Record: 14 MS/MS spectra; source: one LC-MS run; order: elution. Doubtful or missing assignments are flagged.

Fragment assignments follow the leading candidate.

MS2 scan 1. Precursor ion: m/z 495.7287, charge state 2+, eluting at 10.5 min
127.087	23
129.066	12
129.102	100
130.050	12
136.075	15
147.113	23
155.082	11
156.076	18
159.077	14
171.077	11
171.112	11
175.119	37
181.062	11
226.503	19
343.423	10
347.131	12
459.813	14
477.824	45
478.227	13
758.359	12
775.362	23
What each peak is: -
ID: none found

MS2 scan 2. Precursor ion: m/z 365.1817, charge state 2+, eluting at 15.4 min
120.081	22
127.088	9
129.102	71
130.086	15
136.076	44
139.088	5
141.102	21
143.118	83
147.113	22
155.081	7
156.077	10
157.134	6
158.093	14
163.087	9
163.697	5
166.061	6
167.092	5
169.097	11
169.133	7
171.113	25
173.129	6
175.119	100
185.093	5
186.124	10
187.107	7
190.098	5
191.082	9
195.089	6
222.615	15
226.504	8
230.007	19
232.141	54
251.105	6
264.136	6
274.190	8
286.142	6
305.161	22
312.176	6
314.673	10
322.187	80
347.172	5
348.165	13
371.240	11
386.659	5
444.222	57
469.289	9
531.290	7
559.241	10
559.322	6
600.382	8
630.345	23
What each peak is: 175.119 -> y1, 232.141 -> y2, 347.172 -> y3, 444.222 -> y4, 222.615 -> y4^2+, 559.241 -> y5, 171.113 -> b2, 286.142 -> b3, 158.093 -> y1-NH3, 143.118 -> a2
ID: GLDPDGR
Match probability: 0.70

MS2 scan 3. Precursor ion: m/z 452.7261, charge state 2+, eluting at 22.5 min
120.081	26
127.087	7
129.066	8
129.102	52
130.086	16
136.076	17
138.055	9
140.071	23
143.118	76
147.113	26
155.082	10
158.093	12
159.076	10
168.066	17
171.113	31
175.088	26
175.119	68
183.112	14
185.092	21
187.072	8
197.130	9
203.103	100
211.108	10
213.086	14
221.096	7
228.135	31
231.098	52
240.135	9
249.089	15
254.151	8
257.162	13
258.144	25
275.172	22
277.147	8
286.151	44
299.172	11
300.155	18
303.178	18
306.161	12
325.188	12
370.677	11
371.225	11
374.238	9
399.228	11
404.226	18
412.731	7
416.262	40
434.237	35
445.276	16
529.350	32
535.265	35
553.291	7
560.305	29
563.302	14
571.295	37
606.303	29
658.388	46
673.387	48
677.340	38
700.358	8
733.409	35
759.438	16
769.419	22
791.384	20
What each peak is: 175.119 -> y1, 434.237 -> y4, 571.295 -> y5, 286.151 -> y5^2+, 158.093 -> y1-NH3, 553.291 -> y5-H2O, 277.147 -> y5-H2O^2+, 370.677 -> y6-NH3^2+, 306.161 -> a2, 120.081 -> F immonium
ID: FWHSATR
Match probability: 0.45

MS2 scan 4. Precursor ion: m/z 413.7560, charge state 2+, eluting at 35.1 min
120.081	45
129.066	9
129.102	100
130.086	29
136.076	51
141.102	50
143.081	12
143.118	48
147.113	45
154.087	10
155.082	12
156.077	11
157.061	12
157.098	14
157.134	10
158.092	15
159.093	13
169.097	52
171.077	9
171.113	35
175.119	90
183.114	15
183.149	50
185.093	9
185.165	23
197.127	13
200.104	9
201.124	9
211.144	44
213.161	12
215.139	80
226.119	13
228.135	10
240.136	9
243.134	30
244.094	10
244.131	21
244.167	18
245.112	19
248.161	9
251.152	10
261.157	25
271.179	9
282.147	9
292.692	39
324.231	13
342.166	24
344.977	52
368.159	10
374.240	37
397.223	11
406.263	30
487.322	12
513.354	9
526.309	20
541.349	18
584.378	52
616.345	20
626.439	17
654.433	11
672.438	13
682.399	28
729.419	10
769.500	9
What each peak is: 147.113 -> y1, 261.157 -> y2, 374.240 -> y3, 487.322 -> y4, 244.167 -> y4^2+, 584.378 -> y5, 292.692 -> y5^2+, 243.134 -> b2, 129.102 -> y1-H2O, 130.086 -> y1-NH3, 244.131 -> y2-NH3, 215.139 -> a2, 324.231 -> internal PIL
ID: LEPILNK
Match probability: 0.75

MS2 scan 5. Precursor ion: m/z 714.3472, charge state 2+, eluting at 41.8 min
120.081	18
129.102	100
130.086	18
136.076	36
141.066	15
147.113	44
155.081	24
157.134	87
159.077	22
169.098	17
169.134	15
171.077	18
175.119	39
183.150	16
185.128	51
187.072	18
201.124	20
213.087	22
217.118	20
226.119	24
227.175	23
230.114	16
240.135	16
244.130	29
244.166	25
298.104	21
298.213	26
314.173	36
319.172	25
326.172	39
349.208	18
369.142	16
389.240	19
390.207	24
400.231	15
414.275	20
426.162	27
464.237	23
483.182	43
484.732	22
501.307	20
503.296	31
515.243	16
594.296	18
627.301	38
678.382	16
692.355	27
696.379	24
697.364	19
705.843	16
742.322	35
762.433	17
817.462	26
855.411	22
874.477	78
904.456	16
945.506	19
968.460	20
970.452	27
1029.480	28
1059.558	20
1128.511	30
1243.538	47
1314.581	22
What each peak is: -
ID: unassigned

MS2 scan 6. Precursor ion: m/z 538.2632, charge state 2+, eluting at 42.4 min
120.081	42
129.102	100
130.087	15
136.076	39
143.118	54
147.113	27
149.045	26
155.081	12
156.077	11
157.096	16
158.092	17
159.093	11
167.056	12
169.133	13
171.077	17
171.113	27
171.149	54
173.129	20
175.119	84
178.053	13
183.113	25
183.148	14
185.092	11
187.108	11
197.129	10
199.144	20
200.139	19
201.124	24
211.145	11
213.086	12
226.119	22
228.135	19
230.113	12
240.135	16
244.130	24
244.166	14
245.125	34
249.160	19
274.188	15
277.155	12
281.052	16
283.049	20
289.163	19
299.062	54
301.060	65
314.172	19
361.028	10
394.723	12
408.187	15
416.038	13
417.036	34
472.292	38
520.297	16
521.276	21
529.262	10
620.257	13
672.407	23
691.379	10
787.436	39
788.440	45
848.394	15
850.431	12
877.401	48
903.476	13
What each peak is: -
ID: none found

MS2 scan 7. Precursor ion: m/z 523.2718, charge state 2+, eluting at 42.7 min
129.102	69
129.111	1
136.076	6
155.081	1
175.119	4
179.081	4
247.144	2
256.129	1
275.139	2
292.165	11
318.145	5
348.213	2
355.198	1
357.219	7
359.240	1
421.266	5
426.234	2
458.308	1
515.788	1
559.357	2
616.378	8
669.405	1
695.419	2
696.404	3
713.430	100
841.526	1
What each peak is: -
ID: not identified

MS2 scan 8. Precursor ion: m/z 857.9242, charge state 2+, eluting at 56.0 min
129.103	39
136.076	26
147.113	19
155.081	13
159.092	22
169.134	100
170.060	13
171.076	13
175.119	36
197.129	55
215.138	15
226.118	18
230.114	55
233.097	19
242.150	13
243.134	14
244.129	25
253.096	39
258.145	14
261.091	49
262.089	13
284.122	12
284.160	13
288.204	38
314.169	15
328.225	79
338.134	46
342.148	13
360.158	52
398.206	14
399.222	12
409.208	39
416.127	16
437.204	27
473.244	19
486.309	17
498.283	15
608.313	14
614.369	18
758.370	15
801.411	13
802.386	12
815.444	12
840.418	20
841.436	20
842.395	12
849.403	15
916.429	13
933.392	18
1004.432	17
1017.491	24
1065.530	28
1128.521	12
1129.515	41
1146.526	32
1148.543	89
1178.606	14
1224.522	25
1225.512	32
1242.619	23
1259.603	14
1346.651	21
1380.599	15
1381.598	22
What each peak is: 147.113 -> y1, 608.313 -> y5, 842.395 -> y7, 1129.515 -> y10, 1242.619 -> y11, 261.091 -> b2, 360.158 -> b3, 473.244 -> b4, 129.103 -> y1-H2O, 1065.530 -> y10-CH4SO, 1178.606 -> y11-CH4SO, 342.148 -> b3-H2O, 233.097 -> a2, 849.403 -> parent-NH3^2+, 136.076 -> Y immonium
ID: EMVILGTEYAGEM[Oxidation]KK
Match probability: 0.90
Cleavages seen: 7 of 14

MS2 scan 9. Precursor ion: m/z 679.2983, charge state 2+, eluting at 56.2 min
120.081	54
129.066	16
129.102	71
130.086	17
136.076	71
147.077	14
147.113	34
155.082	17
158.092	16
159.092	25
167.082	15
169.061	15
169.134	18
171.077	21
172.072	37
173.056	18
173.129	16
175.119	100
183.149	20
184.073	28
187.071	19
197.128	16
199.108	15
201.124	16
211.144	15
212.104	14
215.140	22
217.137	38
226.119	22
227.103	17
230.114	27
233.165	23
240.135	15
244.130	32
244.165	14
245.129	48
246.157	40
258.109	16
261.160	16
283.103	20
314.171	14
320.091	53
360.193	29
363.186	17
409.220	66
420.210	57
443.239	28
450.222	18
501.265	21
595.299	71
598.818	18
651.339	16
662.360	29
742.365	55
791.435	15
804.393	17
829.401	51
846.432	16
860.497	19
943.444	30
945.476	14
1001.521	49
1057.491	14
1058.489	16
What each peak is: 175.119 -> y1, 246.157 -> y2, 409.220 -> y3, 595.299 -> y4, 742.365 -> y5, 829.401 -> y6, 943.444 -> y7, 1057.491 -> y8, 187.071 -> b2, 158.092 -> y1-NH3, 169.061 -> b2-H2O, 283.103 -> b3-H2O, 120.081 -> F immonium, 136.076 -> Y immonium, 159.092 -> W immonium, 1058.489 -> y8 13C
ID: EGNNNSFWYAR
Match probability: 0.99
Cleavages seen: 9 of 10

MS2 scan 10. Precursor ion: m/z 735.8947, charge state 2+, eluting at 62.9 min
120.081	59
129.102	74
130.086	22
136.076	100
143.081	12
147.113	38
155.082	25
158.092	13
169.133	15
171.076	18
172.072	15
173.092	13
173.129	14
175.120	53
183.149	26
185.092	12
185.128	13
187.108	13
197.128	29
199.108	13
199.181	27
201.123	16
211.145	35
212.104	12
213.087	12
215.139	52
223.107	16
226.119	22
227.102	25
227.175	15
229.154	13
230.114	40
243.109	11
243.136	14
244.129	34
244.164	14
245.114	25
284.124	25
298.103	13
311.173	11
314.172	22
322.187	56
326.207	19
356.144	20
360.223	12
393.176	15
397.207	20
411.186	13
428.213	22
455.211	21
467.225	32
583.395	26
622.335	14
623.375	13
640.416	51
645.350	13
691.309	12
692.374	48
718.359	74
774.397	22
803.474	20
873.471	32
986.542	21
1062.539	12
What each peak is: 147.113 -> y1, 360.223 -> y3, 645.350 -> y6, 774.397 -> y7, 873.471 -> y8, 986.542 -> y9, 243.136 -> b2, 129.102 -> y1-H2O, 130.086 -> y1-NH3, 229.154 -> y2-NH3, 467.225 -> b5-H2O, 215.139 -> a2
ID: EIGNALVEADVNVK
Match probability: 0.95
Cleavages seen: 7 of 13

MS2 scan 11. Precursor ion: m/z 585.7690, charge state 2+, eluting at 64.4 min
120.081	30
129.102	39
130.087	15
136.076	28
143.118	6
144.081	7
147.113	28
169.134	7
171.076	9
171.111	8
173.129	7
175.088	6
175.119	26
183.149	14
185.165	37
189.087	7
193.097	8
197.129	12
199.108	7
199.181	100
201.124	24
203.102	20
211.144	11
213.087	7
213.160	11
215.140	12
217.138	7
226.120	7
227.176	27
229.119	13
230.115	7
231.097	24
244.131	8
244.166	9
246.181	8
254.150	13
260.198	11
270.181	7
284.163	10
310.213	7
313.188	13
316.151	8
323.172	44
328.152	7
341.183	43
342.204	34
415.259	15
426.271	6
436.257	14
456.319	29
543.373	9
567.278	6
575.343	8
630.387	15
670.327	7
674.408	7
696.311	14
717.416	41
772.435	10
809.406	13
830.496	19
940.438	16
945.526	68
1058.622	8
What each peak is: 175.119 -> y1, 696.311 -> y5, 940.438 -> y7, 231.097 -> b2, 213.087 -> b2-H2O, 203.102 -> a2, 120.081 -> F immonium
ID: TEMLMENFR
Match probability: 0.65

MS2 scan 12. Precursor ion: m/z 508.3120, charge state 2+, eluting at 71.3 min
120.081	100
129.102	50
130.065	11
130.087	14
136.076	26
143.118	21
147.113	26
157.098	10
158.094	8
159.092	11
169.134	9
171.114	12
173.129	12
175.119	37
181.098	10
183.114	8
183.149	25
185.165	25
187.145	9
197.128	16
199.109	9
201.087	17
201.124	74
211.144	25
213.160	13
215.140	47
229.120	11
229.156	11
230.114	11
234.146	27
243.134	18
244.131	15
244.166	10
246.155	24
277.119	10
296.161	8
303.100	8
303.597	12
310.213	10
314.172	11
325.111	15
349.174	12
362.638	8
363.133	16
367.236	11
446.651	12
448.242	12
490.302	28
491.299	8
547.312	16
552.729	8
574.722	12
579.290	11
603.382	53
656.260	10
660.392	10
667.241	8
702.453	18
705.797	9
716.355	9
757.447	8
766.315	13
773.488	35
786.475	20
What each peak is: 175.119 -> y1, 490.302 -> y4, 702.453 -> y6, 773.488 -> y7, 243.134 -> b2, 314.172 -> b3, 158.094 -> y1-NH3, 296.161 -> b3-H2O, 215.140 -> a2
ID: ELAIVTLTR
Match probability: 0.45

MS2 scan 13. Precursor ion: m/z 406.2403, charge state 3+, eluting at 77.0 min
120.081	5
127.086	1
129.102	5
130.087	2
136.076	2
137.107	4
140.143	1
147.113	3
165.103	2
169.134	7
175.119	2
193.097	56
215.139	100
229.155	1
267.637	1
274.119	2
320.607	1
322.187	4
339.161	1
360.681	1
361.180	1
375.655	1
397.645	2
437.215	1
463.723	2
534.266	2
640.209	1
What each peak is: 175.119 -> y1, 322.187 -> y2, 437.215 -> y3, 534.266 -> y4, 267.637 -> y4^2+, 120.081 -> F immonium
ID: KLQLSLPDFR
Match probability: 0.65

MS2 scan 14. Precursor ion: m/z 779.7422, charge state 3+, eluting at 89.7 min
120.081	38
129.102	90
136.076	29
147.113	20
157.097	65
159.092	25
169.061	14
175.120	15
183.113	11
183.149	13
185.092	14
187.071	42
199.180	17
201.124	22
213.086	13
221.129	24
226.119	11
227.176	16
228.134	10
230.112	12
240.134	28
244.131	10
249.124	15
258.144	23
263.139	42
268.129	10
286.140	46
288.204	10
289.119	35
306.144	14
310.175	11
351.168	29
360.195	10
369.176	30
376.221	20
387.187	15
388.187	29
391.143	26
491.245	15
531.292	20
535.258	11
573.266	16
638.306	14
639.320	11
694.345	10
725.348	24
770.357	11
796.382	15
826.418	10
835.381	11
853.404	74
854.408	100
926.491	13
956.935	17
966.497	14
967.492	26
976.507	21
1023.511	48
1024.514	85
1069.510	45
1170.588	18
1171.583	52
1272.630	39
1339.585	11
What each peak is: -
ID: no peptide assigned
Part of the spectrum fits: EGVTFGIGASFDTQK, 2+, precursor 778.88. Ions: 147.113 -> y1, 187.071 -> b2, 286.140 -> b3, 376.221 -> y3, 387.187 -> b4, 491.245 -> y4, 725.348 -> y6, 796.382 -> y7, 853.404 -> y8, 1023.511 -> y10

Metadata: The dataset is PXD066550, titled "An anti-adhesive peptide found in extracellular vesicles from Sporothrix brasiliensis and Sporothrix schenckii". Organism(s): Sporothrix sp. Extracellular vesicles were isolated from two sporotrichosis agents, Sporothrix brasiliensis and Sporothrix schenckii, grown on solid medium, and their protein cargo was characterised by label-free proteomics to find shared and species-specific components. Three biological replicates per species were run, mostly in technical duplicate. The digest was prepared with trypsin. Spectra from Orbitrap Exploris 480, fragmentation method HCD.